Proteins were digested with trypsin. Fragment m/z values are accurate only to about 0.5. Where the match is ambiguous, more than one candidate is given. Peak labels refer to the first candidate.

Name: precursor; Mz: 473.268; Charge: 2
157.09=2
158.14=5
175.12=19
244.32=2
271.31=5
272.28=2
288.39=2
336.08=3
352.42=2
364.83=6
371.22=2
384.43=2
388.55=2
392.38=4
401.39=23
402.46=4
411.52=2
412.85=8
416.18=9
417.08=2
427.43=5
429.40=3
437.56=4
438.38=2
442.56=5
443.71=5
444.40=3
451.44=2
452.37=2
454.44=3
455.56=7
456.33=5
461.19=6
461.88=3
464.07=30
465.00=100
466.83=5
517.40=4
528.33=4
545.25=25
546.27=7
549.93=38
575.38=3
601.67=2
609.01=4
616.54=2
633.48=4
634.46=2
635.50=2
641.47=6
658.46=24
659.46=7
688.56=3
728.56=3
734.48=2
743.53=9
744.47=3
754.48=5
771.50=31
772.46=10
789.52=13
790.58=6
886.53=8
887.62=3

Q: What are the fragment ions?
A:
175.12: y1
401.39: y3
658.46: y5
789.52: y6
416.18: b3
545.25: b4
771.50: b6
158.14: y1-17
528.33: b4-17
754.48: b6-17
743.53: a6
464.07: parent-18^2
402.46: y3+i
417.08: b3+i
546.27: b4+i
659.46: y5+i
790.58: y6+i

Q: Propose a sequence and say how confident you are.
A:
  RMQELLR: confident